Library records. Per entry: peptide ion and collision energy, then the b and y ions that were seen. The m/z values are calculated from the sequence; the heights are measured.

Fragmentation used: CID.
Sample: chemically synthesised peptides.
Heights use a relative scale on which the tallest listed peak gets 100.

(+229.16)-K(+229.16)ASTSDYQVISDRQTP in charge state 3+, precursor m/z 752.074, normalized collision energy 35
294.2177 1 b1^2+
329.7362 1 b2^2+
373.2523 3 b3^2+
423.7761 3 b4^2+
458.2484 2 y8^2+
467.2921 4 b5^2+
501.2780 13 y4
524.8056 79 b6^2+
587.4281 3 b1
606.3373 14 b7^2+
616.3049 5 y5
658.4652 1 b2
661.3228 3 y11^2+
670.3665 100 b8^2+
703.3369 25 y6
704.8388 5 y12^2+
719.9008 82 b9^2+
776.4427 17 b10^2+
798.8787 2 y14^2+
816.4210 32 y7
819.9588 5 b11^2+
877.4723 24 b12^2+
915.4894 20 y8
933.5770 2 b5
955.5228 5 b13^2+
1019.5521 5 b14^2+
1043.5480 6 y9
1048.6039 17 b6
1070.0759 18 b15^2+
1206.6113 18 y10
1211.6672 4 b7
1321.6383 1 y11
1339.7258 2 b8
1408.6703 1 y12

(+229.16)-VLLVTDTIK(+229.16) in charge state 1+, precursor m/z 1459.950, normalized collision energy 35
442.3227 14 b2
489.3598 8 y2
555.4067 40 b3
590.4075 74 y3
654.4752 47 b4
705.4344 15 y4
755.5228 19 b5
806.4821 31 y5
870.5498 100 b6
905.5505 20 y6
971.5975 49 b7
1018.6346 20 y7
1084.6815 29 b8
1131.7186 40 y8

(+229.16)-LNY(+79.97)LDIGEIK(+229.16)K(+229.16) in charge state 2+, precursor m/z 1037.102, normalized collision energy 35
343.2543 4 b1
376.2757 10 y1
457.2972 5 b2
573.3865 5 y6^2+
687.4421 1 y8^2+
700.3268 7 b3
733.5336 22 y2
808.9569 7 y9^2+
813.4109 9 b4
846.6177 24 y3
849.4676 17 b10^2+
865.9783 8 y10^2+
928.4379 100 b5
975.6603 11 y4
1041.5220 3 b6
1098.5433 6 b7
1145.7659 87 y6
1227.5859 15 b8
1260.7927 16 y7
1340.6700 9 b9
1373.8768 8 y8
1616.9065 3 y9
1697.9280 8 b10
1730.9495 5 y10

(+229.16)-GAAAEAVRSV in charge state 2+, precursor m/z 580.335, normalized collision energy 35
205.1183 2 y2
287.1917 5 b1
330.6874 5 y6^2+
358.2288 8 b2
361.2194 2 y3
401.7245 3 y8^2+
429.2659 11 b3
460.2878 3 y4
478.2798 60 b8^2+
500.3030 15 b4
521.7958 49 b9^2+
531.3250 100 y5
629.3456 49 b5
660.3675 4 y6
700.3827 36 b6
731.4046 9 y7
799.4511 20 b7
802.4418 11 y8
873.4789 6 y9

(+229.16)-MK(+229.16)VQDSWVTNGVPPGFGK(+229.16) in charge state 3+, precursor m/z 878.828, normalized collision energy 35
367.7236 3 y5^2+
376.2757 9 y1
416.2499 22 y6^2+
433.2972 3 y2
473.3014 2 b4^2+
530.8149 11 b5^2+
574.3309 2 b6^2+
580.3656 2 y3
637.3871 8 y4
651.3744 4 y11^2+
667.3705 7 b7^2+
716.9048 12 b8^2+
718.4686 3 b2
734.4398 6 y5
744.4141 2 y12^2+
767.4286 9 b9^2+
787.9301 3 y13^2+
817.5370 4 b3
824.4501 7 b10^2+
831.4926 94 y6
845.4435 5 y14^2+
852.9608 49 b11^2+
902.4950 100 b12^2+
909.4728 1 y15^2+
930.5610 2 y7
945.5956 2 b4
951.0214 3 b13^2+
959.0070 2 y16^2+
987.5825 4 y8
999.5478 1 b14^2+
1028.0585 1 b15^2+
1060.6226 4 b5
1101.6254 3 y9
1130.1034 3 b17^2+
1137.6360 2 y17^2+
1147.6545 1 b6
1202.6731 5 y10
1301.7415 1 y11
1333.7339 1 b7
1432.8022 2 b8
1803.9828 5 b12

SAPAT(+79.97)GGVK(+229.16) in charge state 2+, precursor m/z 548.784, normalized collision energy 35
295.1972 2 y4^2+
376.2757 20 y1
421.2227 16 y6^2+
469.7491 100 y7^2+
475.3441 5 y2
505.2677 4 y8^2+
532.3656 13 y3
589.3871 6 y4
721.2916 4 b8
770.4011 1 y5
841.4382 1 y6
938.4910 1 y7

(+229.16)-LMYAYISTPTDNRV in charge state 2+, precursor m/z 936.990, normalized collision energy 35
343.2543 12 b1
388.2303 24 y3
474.2948 18 b2
503.2572 2 y4
583.2960 1 y10^2+
604.3049 2 y5
618.8146 4 y11^2+
637.3581 18 b3
701.3577 21 y6
708.3952 24 b4
802.4053 12 y7
871.4586 43 b5
878.4505 34 b13^2+
889.4374 100 y8
984.5426 27 b6
1002.5214 15 y9
1071.5746 15 b7
1165.5848 13 y10
1172.6223 7 b8
1236.6219 16 y11
1399.6852 13 y12
1485.7496 23 b11
1530.7257 13 y13
1599.7926 1 b12

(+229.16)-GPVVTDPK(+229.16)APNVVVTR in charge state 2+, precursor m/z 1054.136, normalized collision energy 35
483.3128 5 b3
582.3813 7 b4
655.4113 37 y10^2+
683.4290 3 b5
784.4676 6 y7
798.4559 86 b6
817.4875 2 b12^2+
855.5047 3 y8
867.0217 3 b13^2+
911.0434 4 y15^2+
916.5559 2 b14^2+
967.0798 2 b15^2+
1252.7666 2 b8
1309.8153 100 y10
1323.8037 3 b9
1424.8423 3 y11
1525.8900 4 y12
1624.9584 1 y13